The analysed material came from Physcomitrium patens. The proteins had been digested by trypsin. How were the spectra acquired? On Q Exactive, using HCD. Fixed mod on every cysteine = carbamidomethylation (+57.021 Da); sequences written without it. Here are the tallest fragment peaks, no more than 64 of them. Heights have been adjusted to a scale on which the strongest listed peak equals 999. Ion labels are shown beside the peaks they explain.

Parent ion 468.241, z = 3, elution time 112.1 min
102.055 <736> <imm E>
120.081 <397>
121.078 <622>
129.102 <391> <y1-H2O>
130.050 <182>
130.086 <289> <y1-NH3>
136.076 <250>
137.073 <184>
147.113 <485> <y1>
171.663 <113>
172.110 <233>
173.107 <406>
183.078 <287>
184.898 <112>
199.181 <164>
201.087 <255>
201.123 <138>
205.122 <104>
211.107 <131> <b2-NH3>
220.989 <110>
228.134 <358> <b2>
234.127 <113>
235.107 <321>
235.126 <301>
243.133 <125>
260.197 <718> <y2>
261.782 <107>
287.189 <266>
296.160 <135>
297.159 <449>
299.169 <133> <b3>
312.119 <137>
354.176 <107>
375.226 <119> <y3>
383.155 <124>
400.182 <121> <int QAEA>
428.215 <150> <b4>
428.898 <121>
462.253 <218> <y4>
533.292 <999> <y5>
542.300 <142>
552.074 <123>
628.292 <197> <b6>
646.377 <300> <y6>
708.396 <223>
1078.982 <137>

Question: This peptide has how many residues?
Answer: 13 residues in total.

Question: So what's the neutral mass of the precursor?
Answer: 1401.701 Da, where the mass equals 3 times (m/z − 1.00728).

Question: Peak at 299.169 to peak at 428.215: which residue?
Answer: A gap of 129.046 fits glutamate (E), residue mass 129.043.

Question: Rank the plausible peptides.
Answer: VQAEAEELASDIK
Confidence in the match: 99%

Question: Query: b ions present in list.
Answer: b2, b3, b4 and b6.

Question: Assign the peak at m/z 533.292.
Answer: Peak m/z 533.292 -> y5: the last 5 residues (ASDIK), charge 1+.

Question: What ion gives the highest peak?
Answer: The peak at m/z 533.292 is y5: the last 5 residues (ASDIK), charge 1+.